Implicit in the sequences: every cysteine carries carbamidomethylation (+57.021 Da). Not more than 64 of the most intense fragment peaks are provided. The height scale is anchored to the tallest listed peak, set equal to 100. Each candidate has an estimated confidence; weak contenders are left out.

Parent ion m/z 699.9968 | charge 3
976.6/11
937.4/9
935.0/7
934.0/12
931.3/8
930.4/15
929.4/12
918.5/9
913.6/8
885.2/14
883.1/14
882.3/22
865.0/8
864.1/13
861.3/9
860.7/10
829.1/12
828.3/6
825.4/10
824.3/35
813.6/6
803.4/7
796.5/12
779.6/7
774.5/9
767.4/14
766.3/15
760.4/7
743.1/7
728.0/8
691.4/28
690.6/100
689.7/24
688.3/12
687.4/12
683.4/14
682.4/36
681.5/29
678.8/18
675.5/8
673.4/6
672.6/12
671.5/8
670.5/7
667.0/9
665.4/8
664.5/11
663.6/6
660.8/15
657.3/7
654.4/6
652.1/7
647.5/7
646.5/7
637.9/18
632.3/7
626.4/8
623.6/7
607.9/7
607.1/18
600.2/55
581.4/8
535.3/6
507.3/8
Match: SGKPGCFIAGADIGM(+15.99)LEACK (prob. 0.99)
PTMs: oxidation on M15
Formula: C88H144N24O29S3
Share of listed intensity explained: 15%
Bond coverage: 7 of 19
Measured neutral mass: 2096.969 Da
Residues whose order the peaks leave open: S1-K3, P4-I8, G10-D12, G14-L16, E17-C19
Peak labels:
- y4, 507.3
- b12(2+), 581.4
- y12(2+), 626.4
- b13(2+), 637.9
- b16(2+), 796.5
- y7, 824.3
- y7 M+1, 825.4
- y17(2+), 913.6
- b9, 918.5
- y8, 937.4
- b19(2+), 976.6

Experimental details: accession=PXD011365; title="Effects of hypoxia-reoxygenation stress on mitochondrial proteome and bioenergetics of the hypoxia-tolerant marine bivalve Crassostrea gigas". Organism of origin: Magallana gigas. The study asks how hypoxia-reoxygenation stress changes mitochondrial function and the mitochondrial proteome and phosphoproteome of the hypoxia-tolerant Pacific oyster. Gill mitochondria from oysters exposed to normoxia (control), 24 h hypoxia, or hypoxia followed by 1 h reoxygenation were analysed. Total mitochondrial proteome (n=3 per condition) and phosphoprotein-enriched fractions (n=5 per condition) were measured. Sample details: material: gill mitochondria; extract: phosphoprotein-enriched mitochondrial proteins. Enzyme: trypsin. Fragments were measured at unit resolution, so match them within 0.5 m/z.